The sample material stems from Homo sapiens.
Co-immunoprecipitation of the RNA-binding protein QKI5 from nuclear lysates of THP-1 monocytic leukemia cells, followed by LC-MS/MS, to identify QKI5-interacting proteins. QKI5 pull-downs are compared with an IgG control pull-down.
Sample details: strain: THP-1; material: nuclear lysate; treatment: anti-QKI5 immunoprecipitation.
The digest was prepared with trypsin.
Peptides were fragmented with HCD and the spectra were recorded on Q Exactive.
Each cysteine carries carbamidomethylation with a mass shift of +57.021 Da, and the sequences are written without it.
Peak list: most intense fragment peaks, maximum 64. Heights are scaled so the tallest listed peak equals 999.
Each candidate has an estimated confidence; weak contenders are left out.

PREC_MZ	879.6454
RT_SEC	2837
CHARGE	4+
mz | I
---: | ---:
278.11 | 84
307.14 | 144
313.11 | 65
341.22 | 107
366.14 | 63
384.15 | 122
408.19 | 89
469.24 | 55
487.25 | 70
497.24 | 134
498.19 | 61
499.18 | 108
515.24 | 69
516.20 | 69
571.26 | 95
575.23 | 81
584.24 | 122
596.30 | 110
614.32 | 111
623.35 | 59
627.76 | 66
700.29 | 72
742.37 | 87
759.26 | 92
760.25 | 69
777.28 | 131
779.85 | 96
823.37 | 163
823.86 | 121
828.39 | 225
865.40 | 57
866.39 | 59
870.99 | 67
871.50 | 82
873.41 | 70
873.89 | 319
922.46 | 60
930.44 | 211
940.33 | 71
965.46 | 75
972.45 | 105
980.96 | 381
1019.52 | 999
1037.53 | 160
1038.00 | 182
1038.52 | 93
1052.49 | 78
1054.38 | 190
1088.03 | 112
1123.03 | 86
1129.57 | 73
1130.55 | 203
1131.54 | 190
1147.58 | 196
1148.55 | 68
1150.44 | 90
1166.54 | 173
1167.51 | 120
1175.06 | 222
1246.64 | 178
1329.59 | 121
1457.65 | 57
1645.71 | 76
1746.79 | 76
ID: QNSADCTYNLSSTLTLTSTQYNSHKEYTCK - 99%
Chemical formula: C146H227N41O56S2; Theoretical neutral mass: 3514.5617 Da; Share of listed intensity explained: 51%; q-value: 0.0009; Neutral mass: 3514.552 Da; Peptide ends: one end was not made by the enzyme
Labelled peaks:
y2 307.14
y3 408.19
y4 571.26
y5 700.29
y6 828.39
y7 965.46
y8 1052.49
y9 1166.54
y10 1329.59
y11 1457.65
y12++ 779.85
y13 1645.71
y13++ 823.37
y14 1746.79
y14++ 873.89
y15++ 930.44
y16++ 980.96
y18++ 1088.03
y19++ 1131.54
y20++ 1175.06
b5 516.20
b7 777.28
b8 940.33
b9 1054.38
y16-NH3++ 972.45
y19-NH3++ 1123.03
b3-NH3 313.11
b4-NH3 384.15
b5-H2O 498.19
b5-NH3 499.18
b7-NH3 760.25
b10-NH3 1150.44
int. YN 278.11